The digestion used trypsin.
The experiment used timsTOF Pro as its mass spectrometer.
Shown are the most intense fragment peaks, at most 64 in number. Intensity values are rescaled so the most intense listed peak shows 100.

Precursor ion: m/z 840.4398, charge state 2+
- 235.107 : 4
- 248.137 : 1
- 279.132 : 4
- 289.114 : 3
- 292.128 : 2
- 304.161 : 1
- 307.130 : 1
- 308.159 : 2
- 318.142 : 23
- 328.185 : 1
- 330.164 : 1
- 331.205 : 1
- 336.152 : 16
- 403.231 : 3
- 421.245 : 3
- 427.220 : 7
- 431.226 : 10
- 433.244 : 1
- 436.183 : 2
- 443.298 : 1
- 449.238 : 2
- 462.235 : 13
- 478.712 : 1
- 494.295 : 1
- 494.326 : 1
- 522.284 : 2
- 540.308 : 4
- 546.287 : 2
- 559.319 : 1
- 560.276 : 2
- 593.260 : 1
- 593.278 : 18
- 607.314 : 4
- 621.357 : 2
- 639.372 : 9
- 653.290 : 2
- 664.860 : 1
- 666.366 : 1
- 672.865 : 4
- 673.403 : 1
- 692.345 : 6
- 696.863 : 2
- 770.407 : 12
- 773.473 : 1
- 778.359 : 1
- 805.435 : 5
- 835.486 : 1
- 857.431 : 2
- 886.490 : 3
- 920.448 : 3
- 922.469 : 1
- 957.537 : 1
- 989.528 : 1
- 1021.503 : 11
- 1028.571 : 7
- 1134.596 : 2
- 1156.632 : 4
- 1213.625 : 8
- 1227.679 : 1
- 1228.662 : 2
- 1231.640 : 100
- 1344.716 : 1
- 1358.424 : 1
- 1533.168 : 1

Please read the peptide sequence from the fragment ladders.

The precursor ion at m/z 840.4398 carries charge 2+, so its neutral mass is 1678.865 Da.

For the y series, read from the C-terminus and start from water plus a proton (19.018):
y? 462.235: +443.217 = a stretch that the mass alone does not identify
y? 593.278: +131.043 = M
y? 692.345: +99.067 = V
y? 805.435: +113.090 = L/I
y? 920.448: +115.013 = D
y? 1021.503: +101.055 = T
y? 1134.596: +113.093 = L/I
y? 1231.640: +97.044 = P
y? 1344.716: +113.076 = L/I
Intact peptide (MH+) less the final y ion: 335.16 = a stretch that the mass alone does not identify

From a start of one proton (1.007), the b ions read from the N-terminal end:
b2 235.107: +234.100 = a gap that could be A + Y, or F + S, or H + P
b3 336.152: +101.045 = T
b4 449.238: +113.086 = L/I
b5 546.287: +97.049 = P

That gives <gap 234.100>TLPLTDLVM<gap 443.217>; these steps do not settle the rest. Mass does not tell L from I, so L stands for either.

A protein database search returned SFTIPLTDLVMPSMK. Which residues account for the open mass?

The gap of 234.100 is SF, calculated 234.100.
The gap of 443.217 is PSMK, calculated 443.220.
Peptide mass: 1678.867 Da (calculated).

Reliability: almost certain, 99%
Fragment annotation: 235.107 (b2), 308.159 (a3), 318.142 (b3-H2O), 328.185 (DLV internal), 330.164 (LTD internal), 336.152 (b3), 421.245 (a4), 427.220 (PLTD internal), 431.226 (b4-H2O), 449.238 (b4), 462.235 (y4), 546.287 (b5), 593.278 (y5), 607.314 (y11-H2O^2), 639.372 (PLTDLV internal), 672.865 (y12^2), 692.345 (y6), 805.435 (y7), 857.431 (b8-H2O), 920.448 (y8), 1021.503 (y9), 1134.596 (y10), 1213.625 (y11-H2O), 1231.640 (y11), 1344.716 (y12)